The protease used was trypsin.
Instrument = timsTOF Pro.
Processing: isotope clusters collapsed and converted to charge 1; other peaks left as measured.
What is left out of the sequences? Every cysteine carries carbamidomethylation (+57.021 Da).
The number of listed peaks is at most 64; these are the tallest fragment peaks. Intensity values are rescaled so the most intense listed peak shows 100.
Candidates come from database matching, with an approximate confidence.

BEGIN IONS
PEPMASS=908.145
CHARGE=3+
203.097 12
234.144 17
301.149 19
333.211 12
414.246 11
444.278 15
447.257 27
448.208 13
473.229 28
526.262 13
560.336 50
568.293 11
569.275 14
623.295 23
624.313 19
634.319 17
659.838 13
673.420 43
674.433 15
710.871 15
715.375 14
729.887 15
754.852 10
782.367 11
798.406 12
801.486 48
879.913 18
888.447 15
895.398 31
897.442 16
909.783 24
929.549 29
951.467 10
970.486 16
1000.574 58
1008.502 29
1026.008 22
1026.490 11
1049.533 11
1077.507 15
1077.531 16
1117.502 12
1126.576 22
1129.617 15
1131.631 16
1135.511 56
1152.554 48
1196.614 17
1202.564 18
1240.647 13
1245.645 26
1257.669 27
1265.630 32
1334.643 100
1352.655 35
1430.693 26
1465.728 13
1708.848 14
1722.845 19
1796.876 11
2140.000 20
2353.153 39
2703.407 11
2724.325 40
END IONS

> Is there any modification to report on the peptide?
None to report.

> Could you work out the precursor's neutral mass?
The expression (m/z − 1.00728) × 3 evaluates to 2721.413 Da.

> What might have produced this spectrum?
AGHQSAAASNLSGLSLQEAQQILNVSK (near certain)

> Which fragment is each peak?
y2 (234.144); y3 (333.211); y4 (447.257); y5 (560.336); y6 (673.420); y7 (801.486); y8 (929.549); y9 (1000.574); y10 (1129.617); y11 (1257.669); b7 (623.295); b10 (895.398); b10++ (448.208); b11 (1008.502); b13 (1152.554); b14 (1265.630); b15 (1352.655); b16 (1465.728); b18 (1722.845); b19++ (897.442); y11-NH3 (1240.647); b12-H2O (1077.507); b13-NH3 (1135.511); b14-H2O++ (624.313); b15-H2O (1334.643); b19-H2O++ (888.447); internal NVS (301.149)

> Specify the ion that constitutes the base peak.
What appears at m/z 1334.643 is b15-H2O, namely the first 15 residues (AGHQSAAASNLSGLS), charge 1+ after loss of water.

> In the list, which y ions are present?
y2, y3, y4, y5, y6, y7, y8, y9, y10 and y11.